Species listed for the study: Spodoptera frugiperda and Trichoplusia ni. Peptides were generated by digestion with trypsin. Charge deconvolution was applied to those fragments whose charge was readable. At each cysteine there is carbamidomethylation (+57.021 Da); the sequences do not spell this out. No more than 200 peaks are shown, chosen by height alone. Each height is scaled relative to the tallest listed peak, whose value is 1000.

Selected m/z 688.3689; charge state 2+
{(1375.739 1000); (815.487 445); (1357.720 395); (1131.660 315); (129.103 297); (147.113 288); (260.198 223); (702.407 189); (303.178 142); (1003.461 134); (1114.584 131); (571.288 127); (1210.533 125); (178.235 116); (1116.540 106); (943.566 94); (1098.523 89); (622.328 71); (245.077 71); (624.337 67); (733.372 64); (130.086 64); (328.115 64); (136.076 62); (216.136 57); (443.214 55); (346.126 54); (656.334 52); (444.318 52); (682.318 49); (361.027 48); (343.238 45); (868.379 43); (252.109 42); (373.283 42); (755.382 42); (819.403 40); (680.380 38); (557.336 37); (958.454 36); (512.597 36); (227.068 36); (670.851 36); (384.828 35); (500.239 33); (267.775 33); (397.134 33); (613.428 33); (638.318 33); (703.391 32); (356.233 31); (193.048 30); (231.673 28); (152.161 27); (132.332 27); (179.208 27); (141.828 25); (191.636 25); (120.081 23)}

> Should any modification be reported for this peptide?
No.

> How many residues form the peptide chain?
It has 12 residues.

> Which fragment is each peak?
* 129.103 = y1-H2O
* 130.086 = y1-NH3
* 147.113 = y1
* 227.068 = b2-H2O
* 245.077 = b2
* 260.198 = y2
* 328.115 = b3-H2O
* 346.126 = b3
* 373.283 = y3
* 443.214 = int IEEA
* 444.318 = y4
* 557.336 = y10-H2O++
* 656.334 = b6-H2O
* 702.407 = y6
* 815.487 = y7
* 1003.461 = b9
* 1098.523 = b10-H2O
* 1116.540 = b10
* 1131.660 = y10
* 1375.739 = precursor

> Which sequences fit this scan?
1) EDTSKIEEALLK (confidence 0.99)

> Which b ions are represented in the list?
b2, b3, b9 and b10.

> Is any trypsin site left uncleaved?
1 altogether: after K5.

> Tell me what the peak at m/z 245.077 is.
Peak at m/z 245.077, assigned b2: the first 2 residues (ED), charge 1+.